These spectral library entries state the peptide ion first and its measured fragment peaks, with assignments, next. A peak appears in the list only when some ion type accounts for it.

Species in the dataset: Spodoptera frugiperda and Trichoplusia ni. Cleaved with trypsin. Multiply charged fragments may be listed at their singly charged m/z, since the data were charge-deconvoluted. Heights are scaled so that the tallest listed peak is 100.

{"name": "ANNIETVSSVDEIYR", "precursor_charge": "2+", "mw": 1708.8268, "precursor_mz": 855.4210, "ions": [[175.12,7,"y1+"],[186.09,19,"b2+"],[283.10,8,"b3-NH3+"],[300.13,33,"b3+"],[413.22,10,"b4+"],[968.47,100,"y8+"],[1067.54,11,"y9+"],[1168.59,58,"y10+"],[1280.62,8,"y11-NH3+"],[1297.63,51,"y11+"]]}
Probability correct: 99%

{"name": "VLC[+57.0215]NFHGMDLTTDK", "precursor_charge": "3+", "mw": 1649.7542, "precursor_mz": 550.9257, "ions": [[120.08,6,"immonium F"],[129.10,10,"y1-H2O+"],[130.09,10,"y1-NH3+"],[147.11,30,"y1+"],[185.17,51,"a2+"],[213.16,11,"b2+"],[262.14,7,"y2+"],[275.08,7,"internal-C[+57.0215]N"],[363.19,21,"y3+"],[464.23,8,"y4+"],[711.30,19,"y12-NH3++"],[880.40,49,"y8+"],[1017.47,51,"y9+"],[1438.61,100,"y12+"],[1551.70,69,"y13+"]]}
Probability correct: 99%

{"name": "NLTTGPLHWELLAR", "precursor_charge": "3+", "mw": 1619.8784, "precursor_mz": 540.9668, "ions": [[175.12,7,"y1+"],[200.14,88,"a2+"],[228.14,29,"b2+"],[405.22,10,"internal-GPLH"],[601.37,12,"y5+"],[646.86,35,"y11++"],[697.38,63,"b7+"],[787.45,67,"y6+"],[924.50,75,"y7+"],[1134.65,45,"y9+"],[1191.67,100,"y10+"],[1357.75,20,"b12-H2O+"]]}
Probability correct: 99%

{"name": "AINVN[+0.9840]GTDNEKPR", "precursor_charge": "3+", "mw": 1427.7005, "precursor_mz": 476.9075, "ions": [[157.13,40,"a2+"],[175.12,6,"y1+"],[185.13,10,"b2+"],[186.12,28,"internal-NV-CO"],[214.12,5,"internal-NV"],[228.13,2,"internal-IN"],[272.17,15,"y2+"],[299.17,8,"b3+"],[400.27,6,"y3+"],[430.22,4,"y7++"],[449.73,2,"y8-H2O++"],[507.24,6,"y9-H2O++"],[529.31,4,"y4+"],[643.35,9,"y5+"],[741.35,5,"y6-NH3+"],[758.38,7,"y6+"],[859.43,4,"y7+"],[916.45,9,"y8+"],[1014.46,11,"y9-NH3+"],[1031.48,100,"y9+"],[1130.55,10,"y10+"],[1227.57,5,"y11-NH3+"],[1244.60,6,"y11+"]]}
Probability correct: 99%